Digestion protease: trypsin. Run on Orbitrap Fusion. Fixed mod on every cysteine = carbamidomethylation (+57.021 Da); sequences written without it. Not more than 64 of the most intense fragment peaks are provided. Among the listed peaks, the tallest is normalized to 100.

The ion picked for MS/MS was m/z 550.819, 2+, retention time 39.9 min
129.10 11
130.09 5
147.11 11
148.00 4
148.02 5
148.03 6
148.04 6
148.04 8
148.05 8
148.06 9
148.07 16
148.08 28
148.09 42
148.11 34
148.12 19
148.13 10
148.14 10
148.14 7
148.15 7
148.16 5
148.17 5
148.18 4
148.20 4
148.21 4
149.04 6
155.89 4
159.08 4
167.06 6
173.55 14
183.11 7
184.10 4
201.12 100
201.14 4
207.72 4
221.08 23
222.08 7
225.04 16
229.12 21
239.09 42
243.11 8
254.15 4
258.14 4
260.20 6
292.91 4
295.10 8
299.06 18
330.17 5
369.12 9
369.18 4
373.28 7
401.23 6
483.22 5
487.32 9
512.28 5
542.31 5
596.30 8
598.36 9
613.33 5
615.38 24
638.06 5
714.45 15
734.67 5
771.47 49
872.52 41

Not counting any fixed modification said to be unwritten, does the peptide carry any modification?
None.

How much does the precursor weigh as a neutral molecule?
With 1.00728 as the proton mass, (m/z − 1.00728) × 2 = 1099.623 Da.

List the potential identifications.
DLTGVQNLLK (almost certain)

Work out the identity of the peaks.
129.10 y1-H2O, 130.09 y1-NH3, 147.11 y1, 201.12 a2, 229.12 b2, 258.14 internal TGV, 260.20 y2, 330.17 b3, 369.18 b4-H2O, 373.28 y3, 487.32 y4, 596.30 b6-H2O, 598.36 y5-NH3, 615.38 y5, 714.45 y6, 771.47 y7, 872.52 y8

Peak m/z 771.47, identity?
The identity of the m/z 771.47 peak is y7: the last 7 residues (GVQNLLK), charge 1+.

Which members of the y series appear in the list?
y1, y2, y3, y4, y5, y6, y7 and y8.

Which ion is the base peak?
Identity of m/z 201.12: a2 - the first 2 residues (DL), charge 1+, minus CO.